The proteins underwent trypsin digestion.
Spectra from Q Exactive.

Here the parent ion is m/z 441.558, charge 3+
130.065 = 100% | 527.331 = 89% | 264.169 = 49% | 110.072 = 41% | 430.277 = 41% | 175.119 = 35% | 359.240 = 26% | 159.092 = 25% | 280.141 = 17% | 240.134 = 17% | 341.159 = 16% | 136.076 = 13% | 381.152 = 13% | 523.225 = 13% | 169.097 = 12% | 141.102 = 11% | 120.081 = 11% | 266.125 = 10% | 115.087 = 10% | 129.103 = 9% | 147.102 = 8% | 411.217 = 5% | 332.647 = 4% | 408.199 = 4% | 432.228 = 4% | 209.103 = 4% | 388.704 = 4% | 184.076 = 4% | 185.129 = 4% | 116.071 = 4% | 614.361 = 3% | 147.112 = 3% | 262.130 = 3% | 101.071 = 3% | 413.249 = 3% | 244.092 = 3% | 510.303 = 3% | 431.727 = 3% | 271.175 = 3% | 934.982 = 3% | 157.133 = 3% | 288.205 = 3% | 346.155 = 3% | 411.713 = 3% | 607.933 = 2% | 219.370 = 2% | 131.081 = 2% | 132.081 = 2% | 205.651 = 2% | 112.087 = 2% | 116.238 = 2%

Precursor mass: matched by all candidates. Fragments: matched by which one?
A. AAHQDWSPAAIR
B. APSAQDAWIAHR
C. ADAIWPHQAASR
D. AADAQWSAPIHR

Answer: A
The matched b and y ions number 10 for A, 2 for B, 1 for C and 1 for D.

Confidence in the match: 0.99
Fragment annotation:
| m/z | ion |
|---|---|
| 101.071 | immonium Q |
| 110.072 | immonium H |
| 112.087 | immonium R-NH3 |
| 115.087 | a2 |
| 141.102 | internal PA-CO |
| 157.133 | internal AI-CO |
| 159.092 | immonium W |
| 169.097 | internal PA |
| 175.119 | y1 |
| 185.129 | internal AI |
| 209.103 | internal AH |
| 240.134 | internal PAA |
| 244.092 | internal QD |
| 262.130 | b3-H2O |
| 264.169 | y5++ |
| 266.125 | internal HQ |
| 271.175 | y2-NH3 |
| 280.141 | b3 |
| 288.205 | y2 |
| 346.155 | b6-H2O++ |
| 359.240 | y3 |
| 381.152 | internal HQD |
| 408.199 | b4 |
| 413.249 | y4-NH3 |
| 430.277 | y4 |
| 510.303 | y5-NH3 |
| 523.225 | b5 |
| 527.331 | y5 |
| 614.361 | y6 |